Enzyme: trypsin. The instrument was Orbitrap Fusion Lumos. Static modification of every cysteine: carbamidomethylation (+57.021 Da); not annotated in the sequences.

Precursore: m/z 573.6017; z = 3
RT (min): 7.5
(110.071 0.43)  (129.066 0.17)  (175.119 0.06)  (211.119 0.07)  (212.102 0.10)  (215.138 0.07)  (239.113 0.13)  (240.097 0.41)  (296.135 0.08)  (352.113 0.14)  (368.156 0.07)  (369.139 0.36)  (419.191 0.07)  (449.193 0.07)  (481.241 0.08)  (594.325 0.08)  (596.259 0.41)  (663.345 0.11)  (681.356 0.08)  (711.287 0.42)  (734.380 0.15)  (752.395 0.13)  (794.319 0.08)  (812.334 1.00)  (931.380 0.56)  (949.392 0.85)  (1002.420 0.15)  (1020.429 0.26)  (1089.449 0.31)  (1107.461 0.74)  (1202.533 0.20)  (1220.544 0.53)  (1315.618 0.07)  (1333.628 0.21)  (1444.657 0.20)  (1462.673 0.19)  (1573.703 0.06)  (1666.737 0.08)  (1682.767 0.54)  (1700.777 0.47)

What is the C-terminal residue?
Arginine, i.e. R.

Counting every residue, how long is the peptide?
Peptide length = 14 residues.

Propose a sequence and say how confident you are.
QQELLSAHTDFCNR (firm, 99%)

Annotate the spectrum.
H immonium	110.071
y1	175.119
b2-18	239.113
b2-17	240.097
internal SAH	296.135
b3-18	368.156
b3-17	369.139
y3	449.193
b4-18	481.241
b5-18	594.325
y4	596.259
b6-18	681.356
y5	711.287
b7-18	752.395
y6-18	794.319
y6	812.334
y7-18	931.380
y7	949.392
y8-18	1002.420
y8	1020.429
y9-18	1089.449
y9	1107.461
y10-18	1202.533
y10	1220.544
y11-18	1315.618
y11	1333.628
y12-18	1444.657
y12	1462.673
y13-17	1573.703

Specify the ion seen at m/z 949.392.
Peak m/z 949.392 -> y7: the last 7 residues (HTDFCNR), charge 1+.

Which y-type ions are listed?
y1, y3, y4, y5, y6, y7, y8, y9, y10, y11 and y12.

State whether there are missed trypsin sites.
Count: 0.

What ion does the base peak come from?
That peak, m/z 812.334, is y6: the last 6 residues (TDFCNR), charge 1+.